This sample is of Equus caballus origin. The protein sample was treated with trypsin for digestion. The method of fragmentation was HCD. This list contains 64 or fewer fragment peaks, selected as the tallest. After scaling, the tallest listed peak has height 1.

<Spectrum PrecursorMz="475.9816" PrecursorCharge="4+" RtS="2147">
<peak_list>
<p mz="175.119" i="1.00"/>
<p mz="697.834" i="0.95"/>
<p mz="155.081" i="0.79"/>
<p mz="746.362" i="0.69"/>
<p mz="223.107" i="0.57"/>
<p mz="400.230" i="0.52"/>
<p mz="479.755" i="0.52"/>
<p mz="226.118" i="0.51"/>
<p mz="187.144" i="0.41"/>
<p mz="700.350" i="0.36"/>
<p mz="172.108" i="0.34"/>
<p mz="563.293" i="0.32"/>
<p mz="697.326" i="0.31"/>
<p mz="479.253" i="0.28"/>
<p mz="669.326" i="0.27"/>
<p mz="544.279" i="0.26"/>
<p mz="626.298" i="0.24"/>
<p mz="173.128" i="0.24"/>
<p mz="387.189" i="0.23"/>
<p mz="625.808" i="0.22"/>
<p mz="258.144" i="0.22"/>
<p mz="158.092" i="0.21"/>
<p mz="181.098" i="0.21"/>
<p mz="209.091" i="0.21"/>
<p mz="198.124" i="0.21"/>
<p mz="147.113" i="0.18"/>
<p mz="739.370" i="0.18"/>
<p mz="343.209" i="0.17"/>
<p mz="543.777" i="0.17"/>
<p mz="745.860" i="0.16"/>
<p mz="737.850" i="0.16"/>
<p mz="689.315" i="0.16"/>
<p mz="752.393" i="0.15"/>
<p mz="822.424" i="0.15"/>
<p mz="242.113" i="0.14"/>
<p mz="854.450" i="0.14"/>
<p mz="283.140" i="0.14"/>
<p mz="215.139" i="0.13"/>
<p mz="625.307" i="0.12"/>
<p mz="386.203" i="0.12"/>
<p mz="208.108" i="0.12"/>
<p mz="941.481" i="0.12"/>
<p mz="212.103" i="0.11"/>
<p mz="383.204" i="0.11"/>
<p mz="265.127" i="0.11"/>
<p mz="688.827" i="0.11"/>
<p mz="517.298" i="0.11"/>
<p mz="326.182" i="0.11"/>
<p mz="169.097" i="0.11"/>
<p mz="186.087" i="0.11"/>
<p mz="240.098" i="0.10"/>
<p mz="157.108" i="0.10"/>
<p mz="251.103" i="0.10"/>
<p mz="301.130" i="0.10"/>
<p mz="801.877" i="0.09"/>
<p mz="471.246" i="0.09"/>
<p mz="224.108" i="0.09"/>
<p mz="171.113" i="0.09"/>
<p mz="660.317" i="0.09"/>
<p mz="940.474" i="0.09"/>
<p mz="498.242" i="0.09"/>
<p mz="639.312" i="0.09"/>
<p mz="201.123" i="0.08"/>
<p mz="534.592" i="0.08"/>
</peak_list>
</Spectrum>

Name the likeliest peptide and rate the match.
GAGPQPGSYETRHYGPAR
Confidence: near certain, 99%

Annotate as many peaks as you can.
175.12 [y1+]; 400.23 [y4+]; 226.12 [int. AGP]; 700.35 [y6+]; 172.11 [y3++]; 563.29 [y5+]; 697.33 [y12++]; 479.25 [y8++]; 158.09 [a3+]; 343.21 [y3+]; 543.78 [y9++]; 745.86 [y13++]; 242.11 [int. PGS]; 283.14 [b4+]; 625.31 [y10++]; 383.20 [y4-NH3+]; 265.13 [b4-H2O+]; 688.83 [y12-NH3++]; 326.18 [y3-NH3+]; 186.09 [b3+]; 157.11 [y1-H2O+]; 940.47 [y8-NH3+]

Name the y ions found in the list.
y1, y3, y4, y5, y6, y8, y9, y10, y12 and y13.